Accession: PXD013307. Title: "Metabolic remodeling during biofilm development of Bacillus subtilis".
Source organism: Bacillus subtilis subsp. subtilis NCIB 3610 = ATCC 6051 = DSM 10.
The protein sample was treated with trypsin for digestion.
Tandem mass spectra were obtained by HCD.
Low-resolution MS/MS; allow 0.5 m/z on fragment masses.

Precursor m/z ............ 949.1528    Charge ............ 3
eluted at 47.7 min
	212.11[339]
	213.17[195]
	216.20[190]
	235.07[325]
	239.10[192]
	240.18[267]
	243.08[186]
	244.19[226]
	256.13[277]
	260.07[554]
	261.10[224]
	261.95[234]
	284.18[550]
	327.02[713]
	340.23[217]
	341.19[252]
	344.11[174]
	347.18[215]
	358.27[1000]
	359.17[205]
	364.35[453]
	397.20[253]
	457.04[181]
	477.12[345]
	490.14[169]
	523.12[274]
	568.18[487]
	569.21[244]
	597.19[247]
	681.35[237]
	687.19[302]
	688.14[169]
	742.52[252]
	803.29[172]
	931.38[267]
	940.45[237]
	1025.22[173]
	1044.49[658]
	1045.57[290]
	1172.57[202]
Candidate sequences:
  MQSQKPWLAEYPNDIPHELPLPNK (prob. 90%)
Modifications: none
Formula: C130H197N33O37S
Backbone bonds with an ion: 8 of 23
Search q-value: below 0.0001
From protein: Long-chain-fatty-acid--CoA ligase (lcfA, P94547)
Position in protein: 1-24
Species: Bacillus subtilis
Measured neutral mass: 2844.437 Da
Interpreted peaks: 261.10: y2 +NK | 358.27: y3 +P | 568.18: y5 +PL | 681.35: y6 +L | 1044.49: y9 +PHE | 742.52: y13(2+) | 260.07: b2 +MQ | 347.18: b3 +S | 340.23: y3-H2O | 243.08: y2-H2O or b2-NH3 | 341.19: y6(2+) or y3-NH3 | 457.04: b4-H2O or y12-H2O(3+) | 359.17: y3 iso1 | 569.21: y5 iso1 | 1045.57: y9 iso1